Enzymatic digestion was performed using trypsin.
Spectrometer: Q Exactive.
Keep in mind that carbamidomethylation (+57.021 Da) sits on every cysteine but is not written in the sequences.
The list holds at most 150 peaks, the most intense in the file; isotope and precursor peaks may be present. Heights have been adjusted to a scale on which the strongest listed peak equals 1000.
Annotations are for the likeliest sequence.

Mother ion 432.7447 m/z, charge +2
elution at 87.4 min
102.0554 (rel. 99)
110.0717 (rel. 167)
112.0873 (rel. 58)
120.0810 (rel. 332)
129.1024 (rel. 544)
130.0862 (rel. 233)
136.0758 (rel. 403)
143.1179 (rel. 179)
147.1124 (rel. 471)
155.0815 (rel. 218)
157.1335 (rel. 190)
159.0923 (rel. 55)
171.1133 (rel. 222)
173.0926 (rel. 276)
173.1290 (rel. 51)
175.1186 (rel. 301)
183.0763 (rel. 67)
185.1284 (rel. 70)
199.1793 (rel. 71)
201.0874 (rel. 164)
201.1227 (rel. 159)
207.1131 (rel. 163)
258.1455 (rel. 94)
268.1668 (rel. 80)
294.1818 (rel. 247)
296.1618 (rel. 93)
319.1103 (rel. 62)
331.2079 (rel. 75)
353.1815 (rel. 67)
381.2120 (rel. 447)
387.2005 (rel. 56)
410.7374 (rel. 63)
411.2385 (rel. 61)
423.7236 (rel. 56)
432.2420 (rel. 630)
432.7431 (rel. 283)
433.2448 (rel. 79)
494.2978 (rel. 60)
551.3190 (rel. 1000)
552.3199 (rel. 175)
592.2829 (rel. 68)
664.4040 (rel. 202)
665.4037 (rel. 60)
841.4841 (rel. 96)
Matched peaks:
147.11	y1+
294.18	y2+
381.21	y3+
494.30	y4+
551.32	y5+
664.40	y6+
201.09	b2+
129.10	y1-H2O+
130.09	y1-NH3+
183.08	b2-H2O+
296.16	b3-H2O+
353.18	b4-H2O+
102.06	a1+
173.09	a2+
432.74	precursor++
143.12	LG-CO internal
157.13	AL-CO internal
171.11	LG internal
173.13	LS-CO internal
185.13	AL internal
201.12	LS internal
258.15	GLS internal
120.08	imm(F)
433.24	precursor++ isotope
552.32	y5+ isotope
665.40	y6+ isotope
Suggested sequence: EALGLSFK (confidence 99%)
Monoisotopic mass: 863.4753 Da
Mass error: -0.5 ppm
Explained intensity: 69%
Bond coverage: 6 of 7
Measured neutral mass: 863.475 Da